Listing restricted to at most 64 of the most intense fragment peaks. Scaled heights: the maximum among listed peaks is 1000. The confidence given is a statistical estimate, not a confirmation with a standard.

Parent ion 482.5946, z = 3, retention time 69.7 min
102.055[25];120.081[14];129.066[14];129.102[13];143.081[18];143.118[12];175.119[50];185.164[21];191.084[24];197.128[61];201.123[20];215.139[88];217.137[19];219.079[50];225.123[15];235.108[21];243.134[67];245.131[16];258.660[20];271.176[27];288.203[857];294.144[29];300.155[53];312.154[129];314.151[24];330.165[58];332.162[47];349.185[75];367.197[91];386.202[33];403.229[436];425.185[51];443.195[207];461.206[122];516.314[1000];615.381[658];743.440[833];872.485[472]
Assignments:
| m/z | ion |
|---|---|
| 175.119 | y1 |
| 288.203 | y2 |
| 403.229 | y3 |
| 516.314 | y4 |
| 258.660 | y4^2+ |
| 615.381 | y5 |
| 743.440 | y7 |
| 872.485 | y8 |
| 243.134 | b2 |
| 330.165 | b3 |
| 461.206 | b4 |
| 271.176 | y2-17 |
| 386.202 | y3-17 |
| 225.123 | b2-18 |
| 312.154 | b3-18 |
| 443.195 | b4-18 |
| 102.055 | a1 |
| 215.139 | a2 |
| 129.066 | int GA |
| 191.084 | int SM-28 |
| 201.123 | int IS |
| 217.137 | int ML-28 |
| 219.079 | int SM |
| 245.131 | int ML |
| 300.155 | int LEG |
| 314.151 | int ISM-18 |
| 332.162 | int ISM |
Proposed peptide: EISMLEGAVLDIR
Confidence: 99%
Modified residues: none
Elemental formula: C62H108N16O21S
Precursor mass error: +1.7 ppm
Share of listed intensity explained: 93%
Bond coverage: 10 of 12
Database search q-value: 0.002
From protein: Glutathione S-transferase class-mu 26 kDa isozyme (P08515)
Location: 91-103
Taxon: Schistosoma japonicum
Measured neutral mass: 1444.762 Da
Specificity: one end was not made by the enzyme

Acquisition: Species sampled: Solanum tuberosum. Recorded for this sample: material: recombinant protein (GST-StBPA) in vitro kinase reaction; treatment: MBP-StBAK1 kinase domain. The peptides come from proteins digested with trypsin. For these measurements the instrument was Q Exactive.